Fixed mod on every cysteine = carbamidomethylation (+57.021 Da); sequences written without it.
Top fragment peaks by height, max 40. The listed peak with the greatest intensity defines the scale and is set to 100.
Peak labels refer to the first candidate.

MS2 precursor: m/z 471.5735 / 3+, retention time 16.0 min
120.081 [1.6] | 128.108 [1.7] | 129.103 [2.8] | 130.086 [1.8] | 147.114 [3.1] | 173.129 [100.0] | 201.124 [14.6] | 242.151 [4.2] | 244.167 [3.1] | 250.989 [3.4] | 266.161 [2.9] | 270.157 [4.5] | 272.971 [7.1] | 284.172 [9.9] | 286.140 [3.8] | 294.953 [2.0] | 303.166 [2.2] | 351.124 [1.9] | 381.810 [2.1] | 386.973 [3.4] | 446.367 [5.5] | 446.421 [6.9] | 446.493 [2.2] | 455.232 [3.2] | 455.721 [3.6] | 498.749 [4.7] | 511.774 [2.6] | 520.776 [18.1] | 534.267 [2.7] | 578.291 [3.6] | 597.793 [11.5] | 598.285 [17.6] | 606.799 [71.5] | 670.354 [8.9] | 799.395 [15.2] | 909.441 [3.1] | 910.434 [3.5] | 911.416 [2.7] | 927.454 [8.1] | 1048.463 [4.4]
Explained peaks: 173.129 [a2], 606.799 [y10(2+)], 520.776 [y8(2+)], 598.285 [y10-NH3(2+)], 799.395 [y6], 201.124 [b2], 597.793 [y10-H2O(2+)], 284.172 [y2], 670.354 [y5], 927.454 [y7], 242.151 [internal-LQ], 286.140 [internal-IGD], 455.721 [y7-NH3(2+)], 578.291 [y9(2+)], 910.434 [y7-NH3], 455.232 [y7-H2O(2+)], 147.114 [y1], 909.441 [y7-H2O], 266.161 [y2-H2O], 129.103 [y1-H2O], 511.774 [y8-H2O(2+)], 130.086 [y1-NH3]
Peptide call: SIGDLQEEEKHK [confident, 99%]
PTMs: none
Molecular formula: C59H97N17O23
Monoisotopic mass: 1411.6943 Da
Mass error: +3.1 ppm
Backbone bonds with an ion: 8 of 11
From protein: MAP3K12-binding inhibitory protein 1 (MBIP, Q9NS73)
Position in protein: 120-131
Precursor neutral mass: 1411.699 Da
Order not shown by the fragments: S1-I2, E8-K10

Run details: The sample material stems from Homo sapiens. MS/MS fragmentation: HCD.